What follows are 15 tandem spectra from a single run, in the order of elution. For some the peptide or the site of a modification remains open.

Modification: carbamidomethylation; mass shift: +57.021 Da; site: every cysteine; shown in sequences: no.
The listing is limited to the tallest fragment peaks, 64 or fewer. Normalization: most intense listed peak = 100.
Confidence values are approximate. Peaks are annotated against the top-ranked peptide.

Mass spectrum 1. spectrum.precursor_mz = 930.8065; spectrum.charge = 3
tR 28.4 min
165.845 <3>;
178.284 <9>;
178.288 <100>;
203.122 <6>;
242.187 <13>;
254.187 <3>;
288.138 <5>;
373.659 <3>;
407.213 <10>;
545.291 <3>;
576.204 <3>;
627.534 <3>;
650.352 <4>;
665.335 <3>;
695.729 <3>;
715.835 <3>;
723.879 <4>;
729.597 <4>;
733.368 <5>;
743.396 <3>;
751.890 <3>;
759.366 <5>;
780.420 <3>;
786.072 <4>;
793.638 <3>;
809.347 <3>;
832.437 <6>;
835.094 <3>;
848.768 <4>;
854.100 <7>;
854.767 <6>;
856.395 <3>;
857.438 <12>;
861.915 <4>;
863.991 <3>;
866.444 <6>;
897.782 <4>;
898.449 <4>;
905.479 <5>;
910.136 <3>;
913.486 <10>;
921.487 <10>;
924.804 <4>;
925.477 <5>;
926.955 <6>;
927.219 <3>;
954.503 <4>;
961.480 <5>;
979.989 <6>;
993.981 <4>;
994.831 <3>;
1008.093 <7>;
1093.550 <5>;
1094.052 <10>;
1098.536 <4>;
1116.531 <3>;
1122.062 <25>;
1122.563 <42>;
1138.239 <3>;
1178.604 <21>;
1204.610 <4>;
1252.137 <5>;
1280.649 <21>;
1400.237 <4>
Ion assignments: y6 (733.368) | y7 (832.437) | y8 (961.480) | y9²⁺ (545.291) | y10 (1204.610) | y16²⁺ (913.486) | y20²⁺ (1093.550) | y21²⁺ (1122.062) | y22²⁺ (1178.604) | y23²⁺ (1252.137) | y23³⁺ (835.094) | y24²⁺ (1280.649) | y24³⁺ (854.100) | y25³⁺ (897.782) | b3 (288.138) | b19²⁺ (979.989) | b21²⁺ (1094.052) | a2 (203.122) | parent-H2O³⁺ (924.804) | y21²⁺ isotope (1122.563)
Call: VMGFIGGTSDRPAPISDKEVD(me)AIMNR [tentative, 40%]

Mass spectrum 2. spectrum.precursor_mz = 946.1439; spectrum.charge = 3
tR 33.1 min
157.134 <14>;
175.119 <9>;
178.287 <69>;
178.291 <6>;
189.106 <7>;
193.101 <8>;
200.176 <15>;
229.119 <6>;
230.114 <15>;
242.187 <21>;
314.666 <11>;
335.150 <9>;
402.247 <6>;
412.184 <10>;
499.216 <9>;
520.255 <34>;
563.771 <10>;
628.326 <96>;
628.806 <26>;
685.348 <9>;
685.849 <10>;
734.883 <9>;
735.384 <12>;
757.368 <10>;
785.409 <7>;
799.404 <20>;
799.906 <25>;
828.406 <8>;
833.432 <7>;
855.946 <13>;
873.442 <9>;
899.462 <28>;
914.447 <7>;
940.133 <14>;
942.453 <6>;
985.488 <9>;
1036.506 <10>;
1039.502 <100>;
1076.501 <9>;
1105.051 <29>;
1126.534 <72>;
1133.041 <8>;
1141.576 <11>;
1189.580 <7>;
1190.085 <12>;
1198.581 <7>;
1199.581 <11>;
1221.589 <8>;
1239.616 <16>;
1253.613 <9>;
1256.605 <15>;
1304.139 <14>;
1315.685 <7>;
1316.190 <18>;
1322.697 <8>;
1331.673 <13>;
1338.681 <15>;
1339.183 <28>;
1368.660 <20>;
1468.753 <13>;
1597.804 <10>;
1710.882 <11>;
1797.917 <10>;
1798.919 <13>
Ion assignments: y1 (175.119) | y2 (335.150) | y5 (628.326) | y5²⁺ (314.666) | y6 (757.368) | y7 (828.406) | y8 (942.453) | y9 (1039.502) | y9²⁺ (520.255) | y10 (1126.534) | y10²⁺ (563.771) | y11 (1239.616) | y12 (1368.660) | b7 (785.409) | b8 (914.447) | b9 (985.488) | b11 (1141.576) | b12 (1256.605) | b12²⁺ (628.806) | b13²⁺ (685.348) | b14 (1468.753) | b14²⁺ (734.883) | b15 (1597.804) | b15²⁺ (799.404) | b16 (1710.882) | b16²⁺ (855.946) | b17 (1797.917) | b17²⁺ (899.462) | b21²⁺ (1105.051) | y23-NH3²⁺ (1253.613) | parent-H2O³⁺ (940.133) | internal DL (229.119) | internal PNAE (412.184) | b13²⁺ isotope (685.849) | b14²⁺ isotope (735.384) | b15²⁺ isotope (799.906) | b17 isotope (1798.919)
Call: EALEKAE(me)EAGVDLVEISPNAEPPVCR [speculative, 25%]; alternatively EALE(me)KAEEAGVDLVEISPNAEPPVCR [speculative, 25%]; alternatively E(me)ALEKAEEAGVDLVEISPNAEPPVCR [speculative, 25%]
The fragments leave the site open.

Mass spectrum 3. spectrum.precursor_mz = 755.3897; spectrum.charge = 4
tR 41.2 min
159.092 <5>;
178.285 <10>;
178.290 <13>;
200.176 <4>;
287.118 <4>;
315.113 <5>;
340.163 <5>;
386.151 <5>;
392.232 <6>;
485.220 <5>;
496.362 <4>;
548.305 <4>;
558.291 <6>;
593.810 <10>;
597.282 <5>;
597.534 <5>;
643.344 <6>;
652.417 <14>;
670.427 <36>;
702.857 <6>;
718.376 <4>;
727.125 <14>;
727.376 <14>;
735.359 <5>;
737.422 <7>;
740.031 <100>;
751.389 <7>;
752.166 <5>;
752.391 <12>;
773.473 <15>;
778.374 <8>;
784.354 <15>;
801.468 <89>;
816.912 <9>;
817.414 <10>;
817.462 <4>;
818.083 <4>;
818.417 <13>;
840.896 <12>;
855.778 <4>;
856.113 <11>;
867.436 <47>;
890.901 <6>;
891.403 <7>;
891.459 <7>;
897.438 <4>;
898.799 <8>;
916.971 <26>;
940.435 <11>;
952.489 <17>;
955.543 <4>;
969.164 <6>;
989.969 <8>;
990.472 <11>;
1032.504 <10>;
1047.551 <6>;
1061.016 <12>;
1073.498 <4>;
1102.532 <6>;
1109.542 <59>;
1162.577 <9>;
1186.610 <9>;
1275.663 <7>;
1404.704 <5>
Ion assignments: y6 (778.374) | y7 (891.459) | y9 (1047.551) | y10 (1162.577) | y11 (1275.663) | y12 (1404.704) | y12²⁺ (702.857) | y13²⁺ (752.391) | y14²⁺ (816.912) | y15²⁺ (867.436) | y16²⁺ (916.971) | y17²⁺ (952.489) | y18²⁺ (1032.504) | y19²⁺ (1061.016) | y20²⁺ (1109.542) | y20³⁺ (740.031) | b4 (496.362) | b6 (670.427) | b7 (801.468) | b9 (955.543) | b10²⁺ (558.291) | b11 (1186.610) | b11²⁺ (593.810) | b12²⁺ (643.344) | b6-H2O (652.417) | b7-H2O²⁺ (392.232) | a7 (773.473) | internal PGC (315.113) | internal PGCA (386.151) | internal PGCAV (485.220) | y14²⁺ isotope (817.414)
Call: RILLSSMPGCAVTEVEIDGVLHE(me)YSTK [fair, 80%]

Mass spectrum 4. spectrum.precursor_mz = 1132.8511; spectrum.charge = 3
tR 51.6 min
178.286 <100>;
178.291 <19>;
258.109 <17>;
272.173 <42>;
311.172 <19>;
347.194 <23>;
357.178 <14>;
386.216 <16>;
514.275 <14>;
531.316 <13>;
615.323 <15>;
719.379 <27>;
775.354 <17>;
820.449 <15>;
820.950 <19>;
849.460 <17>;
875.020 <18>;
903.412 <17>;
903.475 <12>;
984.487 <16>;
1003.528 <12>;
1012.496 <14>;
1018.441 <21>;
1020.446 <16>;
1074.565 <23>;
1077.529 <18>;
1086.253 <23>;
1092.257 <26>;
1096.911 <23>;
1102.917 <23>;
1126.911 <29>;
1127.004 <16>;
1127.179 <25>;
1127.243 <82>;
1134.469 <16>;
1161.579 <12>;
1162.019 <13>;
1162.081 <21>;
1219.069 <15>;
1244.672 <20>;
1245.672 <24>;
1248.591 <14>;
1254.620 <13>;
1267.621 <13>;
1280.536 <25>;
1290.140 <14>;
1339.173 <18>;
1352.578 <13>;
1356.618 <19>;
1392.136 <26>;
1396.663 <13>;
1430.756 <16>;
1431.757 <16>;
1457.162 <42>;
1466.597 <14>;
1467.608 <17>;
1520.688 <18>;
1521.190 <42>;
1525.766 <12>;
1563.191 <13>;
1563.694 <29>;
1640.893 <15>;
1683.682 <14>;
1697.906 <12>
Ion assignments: no assignments
Call: unassigned

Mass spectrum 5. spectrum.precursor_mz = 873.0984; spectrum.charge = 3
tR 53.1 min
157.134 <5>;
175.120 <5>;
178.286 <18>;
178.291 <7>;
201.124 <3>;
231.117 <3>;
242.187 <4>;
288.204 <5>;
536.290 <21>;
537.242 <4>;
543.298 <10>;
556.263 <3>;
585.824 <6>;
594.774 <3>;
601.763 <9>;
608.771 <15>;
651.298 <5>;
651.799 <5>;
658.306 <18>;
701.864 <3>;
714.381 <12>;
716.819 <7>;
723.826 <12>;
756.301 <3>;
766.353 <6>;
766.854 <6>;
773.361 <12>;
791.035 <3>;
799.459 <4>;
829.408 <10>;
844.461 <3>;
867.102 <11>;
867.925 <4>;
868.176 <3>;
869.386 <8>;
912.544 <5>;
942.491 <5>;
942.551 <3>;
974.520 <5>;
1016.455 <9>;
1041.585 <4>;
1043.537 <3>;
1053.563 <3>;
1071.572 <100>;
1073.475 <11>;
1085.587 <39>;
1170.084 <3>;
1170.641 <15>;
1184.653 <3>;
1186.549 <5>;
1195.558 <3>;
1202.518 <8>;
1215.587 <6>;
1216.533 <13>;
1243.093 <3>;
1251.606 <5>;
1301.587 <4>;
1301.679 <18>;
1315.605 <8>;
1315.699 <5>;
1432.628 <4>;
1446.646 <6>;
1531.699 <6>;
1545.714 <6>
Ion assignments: y1 (175.120) | b10 (1195.558) | y21-H2O²⁺ (1251.606) | parent-H2O³⁺ (867.102)
Call: PSWDHSRLESRIVHLGCGAFHR [speculative, 35%]

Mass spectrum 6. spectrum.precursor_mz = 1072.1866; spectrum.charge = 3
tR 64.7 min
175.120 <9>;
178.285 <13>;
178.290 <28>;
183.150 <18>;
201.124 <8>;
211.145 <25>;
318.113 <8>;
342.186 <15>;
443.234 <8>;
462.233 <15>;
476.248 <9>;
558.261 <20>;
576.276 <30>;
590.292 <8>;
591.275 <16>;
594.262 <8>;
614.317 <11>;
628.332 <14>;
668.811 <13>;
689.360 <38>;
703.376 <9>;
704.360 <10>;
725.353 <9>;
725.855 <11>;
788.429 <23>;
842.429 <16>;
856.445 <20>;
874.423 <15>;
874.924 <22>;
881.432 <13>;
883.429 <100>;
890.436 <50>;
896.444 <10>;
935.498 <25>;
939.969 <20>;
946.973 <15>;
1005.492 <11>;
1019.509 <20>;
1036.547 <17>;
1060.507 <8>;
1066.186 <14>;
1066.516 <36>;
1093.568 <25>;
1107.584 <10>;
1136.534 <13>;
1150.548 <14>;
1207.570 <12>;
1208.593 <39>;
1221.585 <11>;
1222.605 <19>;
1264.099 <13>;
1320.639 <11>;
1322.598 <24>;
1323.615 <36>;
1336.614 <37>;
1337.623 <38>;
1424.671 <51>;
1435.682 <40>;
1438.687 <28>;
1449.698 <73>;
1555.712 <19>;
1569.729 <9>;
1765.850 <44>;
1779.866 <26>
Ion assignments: y1 (175.120) | y19²⁺ (1060.507) | y23²⁺ (1337.623) | b8 (1093.568) | b9 (1208.593) | b11 (1424.671)
Call: WPVRVYYEDTDAGGVVYHASYVAFYER via the M+2 peak [tentative, 45%]; alternatively PAHHTWRSYAMFLLDVMPERTAEHYR [speculative, 5%]
The evidence is split between these peptides.

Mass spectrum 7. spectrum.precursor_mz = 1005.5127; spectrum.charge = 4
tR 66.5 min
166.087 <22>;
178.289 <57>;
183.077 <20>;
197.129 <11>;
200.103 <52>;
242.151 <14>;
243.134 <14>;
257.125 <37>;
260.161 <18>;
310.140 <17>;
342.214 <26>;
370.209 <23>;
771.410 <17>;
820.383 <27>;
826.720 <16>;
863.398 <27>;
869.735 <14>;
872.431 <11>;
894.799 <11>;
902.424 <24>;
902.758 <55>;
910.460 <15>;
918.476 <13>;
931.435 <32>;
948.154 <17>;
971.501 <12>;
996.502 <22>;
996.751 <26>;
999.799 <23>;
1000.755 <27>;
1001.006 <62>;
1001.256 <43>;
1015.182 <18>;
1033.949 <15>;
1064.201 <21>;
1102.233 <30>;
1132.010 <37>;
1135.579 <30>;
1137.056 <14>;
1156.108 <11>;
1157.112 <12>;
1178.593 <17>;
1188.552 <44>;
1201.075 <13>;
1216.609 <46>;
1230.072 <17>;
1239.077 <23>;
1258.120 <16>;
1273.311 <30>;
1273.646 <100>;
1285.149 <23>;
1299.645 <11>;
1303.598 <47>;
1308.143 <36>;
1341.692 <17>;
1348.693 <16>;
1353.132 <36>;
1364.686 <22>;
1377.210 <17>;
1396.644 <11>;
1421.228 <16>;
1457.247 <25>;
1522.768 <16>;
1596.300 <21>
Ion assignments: no assignments
Call: no peptide assigned

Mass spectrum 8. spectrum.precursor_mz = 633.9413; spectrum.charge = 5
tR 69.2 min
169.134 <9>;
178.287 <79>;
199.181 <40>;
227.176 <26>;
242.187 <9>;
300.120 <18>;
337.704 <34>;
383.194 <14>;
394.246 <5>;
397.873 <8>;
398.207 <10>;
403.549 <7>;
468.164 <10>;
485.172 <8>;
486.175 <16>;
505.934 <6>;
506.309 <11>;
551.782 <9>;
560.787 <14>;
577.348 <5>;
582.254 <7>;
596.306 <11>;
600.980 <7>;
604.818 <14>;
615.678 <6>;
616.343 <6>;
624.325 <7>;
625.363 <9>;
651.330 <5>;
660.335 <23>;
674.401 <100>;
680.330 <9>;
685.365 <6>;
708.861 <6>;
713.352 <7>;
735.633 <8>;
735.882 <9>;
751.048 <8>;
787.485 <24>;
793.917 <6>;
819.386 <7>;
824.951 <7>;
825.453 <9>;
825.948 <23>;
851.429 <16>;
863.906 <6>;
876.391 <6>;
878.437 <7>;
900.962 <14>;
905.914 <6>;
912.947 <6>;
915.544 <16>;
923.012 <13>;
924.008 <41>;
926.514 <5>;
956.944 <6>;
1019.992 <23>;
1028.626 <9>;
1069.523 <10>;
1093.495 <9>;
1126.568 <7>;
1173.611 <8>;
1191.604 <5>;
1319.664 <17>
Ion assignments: y4 (506.309) | y5 (577.348) | y6 (674.401) | y6²⁺ (337.704) | y7 (787.485) | y7²⁺ (394.246) | y8 (915.544) | y9 (1028.626) | y15²⁺ (825.948) | y17²⁺ (924.008) | b2 (227.176) | b10²⁺ (560.787) | b11 (1191.604) | b11²⁺ (596.306) | b12 (1319.664) | b12²⁺ (660.335) | b13²⁺ (708.861) | b15²⁺ (793.917) | b16²⁺ (851.429) | b17²⁺ (900.962) | b19²⁺ (1019.992) | b20²⁺ (1069.523) | b10-H2O²⁺ (551.782) | b12-H2O²⁺ (651.330) | a2 (199.181) | internal PVAD (383.194)
Call: IITDVHEPSQAQPVADVVDVIQLPAFLAR and an aluminium ion in place of three protons (+23.958 Da), position not fixed by the fragments [good, 90%]
Species: Escherichia coli

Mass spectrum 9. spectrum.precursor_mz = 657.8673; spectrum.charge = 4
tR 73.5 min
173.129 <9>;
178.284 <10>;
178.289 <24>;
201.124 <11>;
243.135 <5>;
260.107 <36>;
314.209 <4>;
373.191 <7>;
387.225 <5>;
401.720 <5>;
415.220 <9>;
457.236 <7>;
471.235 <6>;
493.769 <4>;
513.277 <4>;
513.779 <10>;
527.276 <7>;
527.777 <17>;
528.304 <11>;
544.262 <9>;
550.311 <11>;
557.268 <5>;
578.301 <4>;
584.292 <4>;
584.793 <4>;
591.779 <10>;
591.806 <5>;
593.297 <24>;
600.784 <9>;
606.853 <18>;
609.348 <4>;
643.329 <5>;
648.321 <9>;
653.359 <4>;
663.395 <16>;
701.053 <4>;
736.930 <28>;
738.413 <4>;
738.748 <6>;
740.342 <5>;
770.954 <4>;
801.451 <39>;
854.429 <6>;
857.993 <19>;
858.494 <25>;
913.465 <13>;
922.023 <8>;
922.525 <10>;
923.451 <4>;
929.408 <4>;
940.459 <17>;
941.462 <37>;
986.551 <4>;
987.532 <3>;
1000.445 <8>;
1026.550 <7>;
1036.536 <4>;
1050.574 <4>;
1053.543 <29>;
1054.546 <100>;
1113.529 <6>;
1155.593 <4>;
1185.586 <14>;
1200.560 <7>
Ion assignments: y9²⁺ (493.769) | y10²⁺ (550.311) | y11²⁺ (606.853) | y12²⁺ (663.395) | y13²⁺ (736.930) | y14²⁺ (801.451) | y15²⁺ (857.993) | y16²⁺ (922.023) | y18²⁺ (1050.574) | y19³⁺ (738.413) | b2 (201.124) | b4 (415.220) | b5 (528.304) | b8 (913.465) | b9 (1026.550) | b10 (1155.593) | a2 (173.129) | a4 (387.225) | parent-NH3⁴⁺ (653.359) | y19³⁺ isotope (738.748) | y15²⁺ isotope (858.494) | y16²⁺ isotope (922.525)
Call: LSDVIEQQLEFLILEGTLRPGEK via the M+1 peak [firm, 99%]
Modifications: none
Elemental formula: C118H195N29O38
Cleavages seen: 11 of 22
Species: Escherichia coli

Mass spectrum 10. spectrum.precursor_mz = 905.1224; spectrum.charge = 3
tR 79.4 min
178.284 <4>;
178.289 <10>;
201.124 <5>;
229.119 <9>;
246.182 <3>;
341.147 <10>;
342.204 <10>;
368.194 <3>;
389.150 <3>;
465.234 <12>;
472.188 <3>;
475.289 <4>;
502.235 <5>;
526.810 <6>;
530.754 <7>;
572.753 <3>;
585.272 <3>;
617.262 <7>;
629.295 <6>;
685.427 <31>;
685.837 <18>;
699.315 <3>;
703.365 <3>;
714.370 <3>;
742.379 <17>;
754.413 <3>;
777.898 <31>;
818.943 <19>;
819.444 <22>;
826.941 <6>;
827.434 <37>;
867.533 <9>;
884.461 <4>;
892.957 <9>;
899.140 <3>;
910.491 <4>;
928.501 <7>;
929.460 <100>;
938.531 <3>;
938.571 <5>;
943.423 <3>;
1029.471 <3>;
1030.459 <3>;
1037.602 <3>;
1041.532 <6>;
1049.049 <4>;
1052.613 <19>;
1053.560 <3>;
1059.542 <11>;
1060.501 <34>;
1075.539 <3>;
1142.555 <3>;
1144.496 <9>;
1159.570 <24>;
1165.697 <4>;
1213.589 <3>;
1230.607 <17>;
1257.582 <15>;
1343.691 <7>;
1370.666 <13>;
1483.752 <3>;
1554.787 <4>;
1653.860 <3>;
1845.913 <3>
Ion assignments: y2 (246.182) | y6 (703.365) | y8 (929.460) | y8²⁺ (465.234) | y9 (1060.501) | y9²⁺ (530.754) | y10 (1159.570) | y11 (1230.607) | y12 (1343.691) | y20²⁺ (1049.049) | b2 (229.119) | b3 (342.204) | b4 (502.235) | b5 (617.262) | b8 (943.423) | b9 (1030.459) | b11 (1144.496) | b12 (1257.582) | b13 (1370.666) | b14 (1483.752) | b15 (1554.787) | b16 (1653.860) | y11-NH3 (1213.589) | a2 (201.124) | internal DPQ (341.147) | internal LCD (389.150)
Call: DLLCDPQTSGGLLLAVMPEAE(me)NEVK [tentative, 45%]; alternatively DLLCDPQTSGGLLLAVMPEAENE(me)VK [tentative, 45%]
The fragments leave the site open.
Species: Escherichia coli

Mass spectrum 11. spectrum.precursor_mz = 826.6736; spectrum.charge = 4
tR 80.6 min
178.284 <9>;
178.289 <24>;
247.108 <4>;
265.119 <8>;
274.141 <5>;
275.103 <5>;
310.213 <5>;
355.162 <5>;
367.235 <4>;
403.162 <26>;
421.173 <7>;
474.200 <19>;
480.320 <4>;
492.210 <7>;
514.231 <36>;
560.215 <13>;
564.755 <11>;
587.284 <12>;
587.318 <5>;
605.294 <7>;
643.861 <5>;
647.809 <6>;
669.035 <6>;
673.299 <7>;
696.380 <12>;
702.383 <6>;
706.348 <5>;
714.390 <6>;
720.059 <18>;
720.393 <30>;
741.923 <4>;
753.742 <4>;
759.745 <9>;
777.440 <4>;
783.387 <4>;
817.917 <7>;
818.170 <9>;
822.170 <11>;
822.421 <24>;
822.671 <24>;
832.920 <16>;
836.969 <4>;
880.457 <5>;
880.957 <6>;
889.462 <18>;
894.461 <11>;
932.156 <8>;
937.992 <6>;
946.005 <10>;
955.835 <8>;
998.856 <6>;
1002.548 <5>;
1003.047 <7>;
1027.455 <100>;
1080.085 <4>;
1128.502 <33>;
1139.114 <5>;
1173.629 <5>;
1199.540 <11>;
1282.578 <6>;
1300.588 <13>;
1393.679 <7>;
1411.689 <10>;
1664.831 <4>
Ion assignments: y5 (560.215) | y6 (673.299) | y9 (1027.455) | y9²⁺ (514.231) | y10 (1128.502) | y10²⁺ (564.755) | y11 (1199.540) | y12 (1300.588) | b3 (421.173) | b4 (492.210) | b5 (605.294) | b12 (1411.689) | b12²⁺ (706.348) | b14²⁺ (783.387) | b15 (1664.831) | b15²⁺ (832.920) | b16²⁺ (889.462) | b17²⁺ (946.005) | b18²⁺ (1002.548) | b21²⁺ (1139.114) | y12-H2O (1282.578) | y18-H2O²⁺ (937.992) | b2-H2O (275.103) | b3-H2O (403.162) | b4-H2O (474.200) | b5-H2O (587.284) | b11-H2O²⁺ (647.809) | b12-H2O (1393.679) | b16-H2O²⁺ (880.457) | b16-NH3²⁺ (880.957) | b20-NH3²⁺ (1080.085) | a2 (265.119) | parent-H2O⁴⁺ (822.170) | parent-NH3⁴⁺ (822.421) | internal TAT (274.141) | internal PEQ (355.162) | internal PGVL (367.235) | internal PGVLL (480.320) | parent-NH3⁴⁺ isotope (822.671) | b18²⁺ isotope (1003.047)
Call: EYQAIEQLAEHVPGVLLLTATPEQLGMESH [good, 90%]
Modifications: none
Elemental formula: C146H231N37O48S
Cleavages seen: 14 of 29
Species: Escherichia coli

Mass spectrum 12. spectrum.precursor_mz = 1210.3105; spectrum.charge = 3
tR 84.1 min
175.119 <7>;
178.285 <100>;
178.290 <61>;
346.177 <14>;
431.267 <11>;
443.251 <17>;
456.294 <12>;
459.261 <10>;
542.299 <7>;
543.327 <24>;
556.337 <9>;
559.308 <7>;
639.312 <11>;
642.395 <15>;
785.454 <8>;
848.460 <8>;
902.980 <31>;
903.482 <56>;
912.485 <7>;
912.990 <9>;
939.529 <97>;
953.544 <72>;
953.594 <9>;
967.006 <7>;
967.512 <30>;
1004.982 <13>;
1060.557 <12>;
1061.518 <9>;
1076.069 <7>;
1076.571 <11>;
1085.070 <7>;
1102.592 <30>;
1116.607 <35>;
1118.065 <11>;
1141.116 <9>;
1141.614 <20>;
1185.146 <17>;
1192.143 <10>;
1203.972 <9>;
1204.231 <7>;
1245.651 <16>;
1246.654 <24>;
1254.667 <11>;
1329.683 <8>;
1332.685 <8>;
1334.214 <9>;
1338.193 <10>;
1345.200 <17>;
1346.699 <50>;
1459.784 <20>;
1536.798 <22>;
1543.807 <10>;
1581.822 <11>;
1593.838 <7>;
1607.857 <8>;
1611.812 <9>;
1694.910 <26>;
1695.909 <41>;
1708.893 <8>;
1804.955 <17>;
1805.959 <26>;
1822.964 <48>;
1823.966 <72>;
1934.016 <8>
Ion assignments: y1 (175.119) | y4 (456.294) | y5 (543.327) | y6 (642.395) | y9 (939.529) | y10 (1102.592) | y12 (1332.685) | y28²⁺ (1593.838) | b4 (443.251) | b5 (556.337) | b9 (1060.557) | b14 (1581.822) | b15 (1694.910) | b16 (1822.964) | b16-H2O (1804.955) | b16-H2O²⁺ (902.980) | b16-NH3²⁺ (903.482) | b15 isotope (1695.909) | b16-H2O isotope (1805.959) | b16 isotope (1823.966)
Call: IVTEIFEEVAEAHLIQP(ox)TFITEYPAEVSPLAR [speculative, 35%]

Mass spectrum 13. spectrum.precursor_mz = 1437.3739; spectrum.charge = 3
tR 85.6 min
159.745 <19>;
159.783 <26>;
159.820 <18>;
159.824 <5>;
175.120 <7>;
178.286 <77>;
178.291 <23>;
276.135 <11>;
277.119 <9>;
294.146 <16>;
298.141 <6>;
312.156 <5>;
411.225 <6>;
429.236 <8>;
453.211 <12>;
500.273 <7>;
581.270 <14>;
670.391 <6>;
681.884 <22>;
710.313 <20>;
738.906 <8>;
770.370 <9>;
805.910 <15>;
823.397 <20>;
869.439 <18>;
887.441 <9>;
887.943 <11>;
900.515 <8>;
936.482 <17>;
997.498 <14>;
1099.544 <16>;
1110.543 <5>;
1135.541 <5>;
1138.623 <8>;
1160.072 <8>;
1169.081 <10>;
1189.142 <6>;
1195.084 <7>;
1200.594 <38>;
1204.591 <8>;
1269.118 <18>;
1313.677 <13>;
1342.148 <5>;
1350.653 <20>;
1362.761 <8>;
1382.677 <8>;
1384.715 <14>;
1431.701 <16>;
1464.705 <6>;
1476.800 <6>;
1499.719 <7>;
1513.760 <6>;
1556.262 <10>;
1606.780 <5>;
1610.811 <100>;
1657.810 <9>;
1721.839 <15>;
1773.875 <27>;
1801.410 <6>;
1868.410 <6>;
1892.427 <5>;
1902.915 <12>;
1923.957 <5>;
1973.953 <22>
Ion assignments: y1 (175.120) | y3 (453.211) | y4 (581.270) | y5 (710.313) | y6 (823.397) | y7 (936.482) | y8 (1099.544) | y9 (1200.594) | y10 (1313.677) | y11 (1384.715) | y12 (1513.760) | y13 (1610.811) | y13²⁺ (805.910) | y14 (1773.875) | y14²⁺ (887.441) | y15 (1902.915) | y16 (1973.953) | b21²⁺ (1169.081) | b22²⁺ (1204.591) | b23²⁺ (1269.118) | b24²⁺ (1350.653) | b20-H2O²⁺ (1110.543) | b21-H2O²⁺ (1160.072) | b24-NH3²⁺ (1342.148) | parent-NH3³⁺ (1431.701) | internal PEA (298.141) | internal PEAI (411.225) | y14²⁺ isotope (887.943)
Call: EGEID(-h2o)IAKRIEDGINQVQCSVAEYPEAITYLLEQYDR [speculative, 5%]; alternatively EGEIDIAKRIED(-h2o)GINQVQCSVAEYPEAITYLLEQYDR [speculative, 5%]; alternatively EGEIDIAKRIEDGINQVQCS(-h2o)VAEYPEAITYLLEQYDR [speculative, 5%]; alternatively E(-h2o)GEIDIAKRIEDGINQVQCSVAEYPEAITYLLEQYDR [speculative, 5%]
The fragments leave the site open.

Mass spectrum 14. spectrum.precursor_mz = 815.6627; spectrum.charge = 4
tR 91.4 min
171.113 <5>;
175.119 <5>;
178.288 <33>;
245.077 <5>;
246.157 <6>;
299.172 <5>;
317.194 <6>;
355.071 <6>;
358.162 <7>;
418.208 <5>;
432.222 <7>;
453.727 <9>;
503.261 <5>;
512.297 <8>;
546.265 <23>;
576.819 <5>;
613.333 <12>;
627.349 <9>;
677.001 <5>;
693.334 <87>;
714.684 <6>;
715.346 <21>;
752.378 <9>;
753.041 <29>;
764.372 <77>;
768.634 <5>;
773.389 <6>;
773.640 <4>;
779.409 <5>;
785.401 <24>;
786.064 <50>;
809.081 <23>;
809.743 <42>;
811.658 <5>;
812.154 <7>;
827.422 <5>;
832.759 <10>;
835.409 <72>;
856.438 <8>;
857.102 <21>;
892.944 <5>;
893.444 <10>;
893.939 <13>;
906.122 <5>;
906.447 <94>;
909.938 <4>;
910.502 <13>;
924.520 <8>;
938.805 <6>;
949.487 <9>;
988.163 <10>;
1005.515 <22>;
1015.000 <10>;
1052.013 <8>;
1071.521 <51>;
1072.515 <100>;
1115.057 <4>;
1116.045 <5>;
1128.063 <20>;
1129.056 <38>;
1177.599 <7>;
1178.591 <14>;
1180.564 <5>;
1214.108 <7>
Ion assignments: no assignments
Call: no reliable match

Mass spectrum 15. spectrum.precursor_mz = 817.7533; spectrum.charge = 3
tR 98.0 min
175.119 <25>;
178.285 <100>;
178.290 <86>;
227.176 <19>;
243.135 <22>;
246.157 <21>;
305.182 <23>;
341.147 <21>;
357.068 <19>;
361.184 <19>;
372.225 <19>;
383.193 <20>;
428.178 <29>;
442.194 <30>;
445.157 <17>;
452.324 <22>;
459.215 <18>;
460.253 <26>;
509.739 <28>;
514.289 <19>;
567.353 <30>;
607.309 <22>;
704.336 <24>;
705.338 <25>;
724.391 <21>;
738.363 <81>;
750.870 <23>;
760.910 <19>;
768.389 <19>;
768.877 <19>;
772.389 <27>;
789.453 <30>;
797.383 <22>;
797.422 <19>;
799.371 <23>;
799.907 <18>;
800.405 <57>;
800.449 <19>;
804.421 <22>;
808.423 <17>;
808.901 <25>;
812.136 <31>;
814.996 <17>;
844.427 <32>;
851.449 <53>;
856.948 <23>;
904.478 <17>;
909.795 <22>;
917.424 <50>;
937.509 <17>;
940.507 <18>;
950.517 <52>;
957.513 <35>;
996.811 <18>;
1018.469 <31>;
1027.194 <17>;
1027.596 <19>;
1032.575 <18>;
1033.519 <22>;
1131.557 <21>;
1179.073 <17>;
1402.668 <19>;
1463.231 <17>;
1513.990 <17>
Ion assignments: y1 (175.119) | y2 (246.157) | y3 (361.184) | y4 (460.253) | y6 (738.363) | y7 (851.449) | y8 (950.517) | b8 (844.427) | b9 (957.513) | internal EEAD (445.157)
Call: MAEQSLLAIEEADVVLFMVDAR via the M+1 peak [good, 90%]
Modifications: none
Elemental formula: C107H176N26O35S2
Cleavages seen: 9 of 21
Species: Escherichia coli

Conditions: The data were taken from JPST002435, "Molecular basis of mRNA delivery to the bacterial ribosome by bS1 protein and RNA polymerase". The sample was prepared from Escherichia coli. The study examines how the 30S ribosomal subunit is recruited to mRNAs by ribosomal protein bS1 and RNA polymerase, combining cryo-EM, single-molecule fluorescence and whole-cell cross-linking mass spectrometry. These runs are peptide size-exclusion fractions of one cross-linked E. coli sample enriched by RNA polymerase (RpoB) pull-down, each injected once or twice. Sample details: fraction: peptide SEC fraction 6. Digestion protease: trypsin. The instrument in this experiment was Orbitrap Fusion Lumos; ions were fragmented by HCD.